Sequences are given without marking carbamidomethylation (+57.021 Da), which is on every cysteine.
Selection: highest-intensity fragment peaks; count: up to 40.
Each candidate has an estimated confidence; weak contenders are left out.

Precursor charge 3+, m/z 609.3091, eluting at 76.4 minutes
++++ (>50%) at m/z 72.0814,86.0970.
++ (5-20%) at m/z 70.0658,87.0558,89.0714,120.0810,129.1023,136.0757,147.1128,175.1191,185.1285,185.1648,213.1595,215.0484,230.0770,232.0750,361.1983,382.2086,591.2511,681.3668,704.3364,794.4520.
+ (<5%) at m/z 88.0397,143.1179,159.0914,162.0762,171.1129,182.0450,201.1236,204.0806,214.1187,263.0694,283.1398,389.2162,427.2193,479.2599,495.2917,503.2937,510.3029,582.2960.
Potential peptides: {"GNKPGGAVIVNDIDDWR": 0.90}
Formula: C79H124N24O26; Precursor error: -3.5 ppm; Explained intensity: 74%; Cleavages seen: 7 of 16; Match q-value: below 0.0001; Protein match: Protein-vacuolar targeting-related protein (CNAG_02107, J9VMK0); Measured neutral mass: 1824.905 Da; Order not shown by the fragments: G1-A7, V10-D12
Labelled peaks: {"86.10": "L/I immonium", "72.08": "V immonium", "361.20": "y(2)", "70.07": "P immonium", "591.25": "y(4)", "681.37": "b(8)", "185.16": "internal VI-CO", "704.34": "y(5)", "382.21": "internal PGGAV", "213.16": "internal VI", "794.45": "b(9)", "230.08": "internal ND", "87.06": "N immonium", "175.12": "y(1)", "582.30": "b(7)", "283.14": "b(3)-NH3", "171.11": "internal AV", "389.22": "b(9)-NH3 2+", "495.29": "internal PGGAVI", "88.04": "D immonium", "143.12": "internal AV-CO", "159.09": "W immonium", "214.12": "internal VN"}

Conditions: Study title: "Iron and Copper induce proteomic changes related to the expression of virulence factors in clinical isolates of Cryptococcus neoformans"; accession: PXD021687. Sample source (organism): Cryptococcus neoformans VNI. Cells were broken by bead beating in lysis buffer and the cytoplasmic extract was cleaned on a concentrator gel. Proteins were reduced, alkylated and digested in-gel with trypsin. Label-free nanoLC-MS/MS was run on an EASY-nLC1000 with a Q Exactive HF. Sample conditions: strain: clinical isolate 2807 (VNI); material: cytoplasmic protein extract of yeast cells; medium: minimal medium. enzyme=trypsin. Instrument used: Q Exactive HF.